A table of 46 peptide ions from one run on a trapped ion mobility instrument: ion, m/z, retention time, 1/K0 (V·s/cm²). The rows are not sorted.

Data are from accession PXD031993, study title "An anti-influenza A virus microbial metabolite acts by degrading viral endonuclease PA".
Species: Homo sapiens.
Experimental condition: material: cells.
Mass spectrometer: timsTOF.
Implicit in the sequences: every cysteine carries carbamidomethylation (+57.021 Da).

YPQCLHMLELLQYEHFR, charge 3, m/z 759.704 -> 1/K0 0.988, RT 71.3 min
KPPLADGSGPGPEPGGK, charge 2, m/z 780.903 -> 1/K0 1.047, RT 14.5 min
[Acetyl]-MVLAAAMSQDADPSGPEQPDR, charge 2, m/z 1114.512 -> 1/K0 1.260, RT 57.3 min
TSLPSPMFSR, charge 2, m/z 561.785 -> 1/K0 0.887, RT 45.6 min
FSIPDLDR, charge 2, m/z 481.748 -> 1/K0 0.805, RT 54.2 min
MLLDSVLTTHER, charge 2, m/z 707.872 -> 1/K0 1.055, RT 52.5 min
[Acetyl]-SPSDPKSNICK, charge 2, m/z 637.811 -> 1/K0 0.952, RT 8.2 min
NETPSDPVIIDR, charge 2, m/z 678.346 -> 1/K0 0.965, RT 33.9 min
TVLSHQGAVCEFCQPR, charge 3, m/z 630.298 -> 1/K0 0.820, RT 29.4 min
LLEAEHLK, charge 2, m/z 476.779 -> 1/K0 0.850, RT 21.1 min
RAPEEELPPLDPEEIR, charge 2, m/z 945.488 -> 1/K0 1.141, RT 51.4 min
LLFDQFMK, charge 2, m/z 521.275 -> 1/K0 0.877, RT 71.4 min
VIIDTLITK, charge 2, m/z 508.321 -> 1/K0 0.856, RT 52.6 min
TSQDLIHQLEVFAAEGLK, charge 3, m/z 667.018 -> 1/K0 0.926, RT 87.3 min
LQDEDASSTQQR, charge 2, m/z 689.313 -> 1/K0 0.957, RT 7.5 min
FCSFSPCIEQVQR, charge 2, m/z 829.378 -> 1/K0 1.072, RT 48.1 min
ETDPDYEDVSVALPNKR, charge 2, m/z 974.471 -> 1/K0 1.169, RT 39.9 min
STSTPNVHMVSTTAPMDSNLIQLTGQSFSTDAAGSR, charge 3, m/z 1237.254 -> 1/K0 1.147, RT 70.0 min
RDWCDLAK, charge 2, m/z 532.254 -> 1/K0 0.875, RT 24.4 min
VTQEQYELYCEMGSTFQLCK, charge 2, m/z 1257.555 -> 1/K0 1.299, RT 72.0 min
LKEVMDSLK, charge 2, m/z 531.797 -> 1/K0 0.907, RT 23.4 min
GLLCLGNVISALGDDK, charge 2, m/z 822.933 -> 1/K0 1.082, RT 83.8 min
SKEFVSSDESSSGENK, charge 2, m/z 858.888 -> 1/K0 1.071, RT 8.3 min
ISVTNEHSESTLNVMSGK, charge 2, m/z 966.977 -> 1/K0 1.137, RT 32.2 min
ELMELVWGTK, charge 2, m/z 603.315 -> 1/K0 0.924, RT 68.4 min
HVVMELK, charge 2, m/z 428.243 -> 1/K0 0.840, RT 17.4 min
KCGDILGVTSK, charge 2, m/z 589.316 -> 1/K0 0.905, RT 21.7 min
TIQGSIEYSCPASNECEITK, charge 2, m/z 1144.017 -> 1/K0 1.240, RT 38.3 min
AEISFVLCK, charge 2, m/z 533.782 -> 1/K0 0.879, RT 51.8 min
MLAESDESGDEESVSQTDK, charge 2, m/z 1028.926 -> 1/K0 1.147, RT 20.2 min
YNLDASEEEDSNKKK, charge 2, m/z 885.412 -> 1/K0 1.084, RT 9.7 min
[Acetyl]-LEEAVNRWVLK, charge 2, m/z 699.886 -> 1/K0 1.023, RT 51.1 min
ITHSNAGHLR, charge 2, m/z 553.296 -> 1/K0 0.925, RT 6.6 min
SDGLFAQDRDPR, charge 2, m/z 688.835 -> 1/K0 1.011, RT 22.5 min
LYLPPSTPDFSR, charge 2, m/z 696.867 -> 1/K0 0.975, RT 54.7 min
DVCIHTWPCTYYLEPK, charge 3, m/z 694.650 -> 1/K0 0.907, RT 61.9 min
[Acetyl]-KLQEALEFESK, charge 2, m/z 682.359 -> 1/K0 0.977, RT 53.4 min
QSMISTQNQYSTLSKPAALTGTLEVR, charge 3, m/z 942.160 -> 1/K0 1.043, RT 57.2 min
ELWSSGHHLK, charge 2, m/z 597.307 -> 1/K0 0.925, RT 15.3 min
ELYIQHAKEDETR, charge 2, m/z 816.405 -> 1/K0 1.107, RT 13.5 min
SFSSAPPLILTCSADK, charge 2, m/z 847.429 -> 1/K0 1.094, RT 59.1 min
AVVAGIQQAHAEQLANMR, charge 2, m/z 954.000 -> 1/K0 1.211, RT 37.9 min
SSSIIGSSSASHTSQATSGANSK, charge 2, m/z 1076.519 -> 1/K0 1.294, RT 11.4 min
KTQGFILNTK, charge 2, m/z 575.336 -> 1/K0 0.922, RT 24.3 min
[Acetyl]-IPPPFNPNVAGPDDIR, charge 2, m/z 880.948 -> 1/K0 1.160, RT 47.2 min
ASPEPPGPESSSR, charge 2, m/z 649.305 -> 1/K0 0.921, RT 11.6 min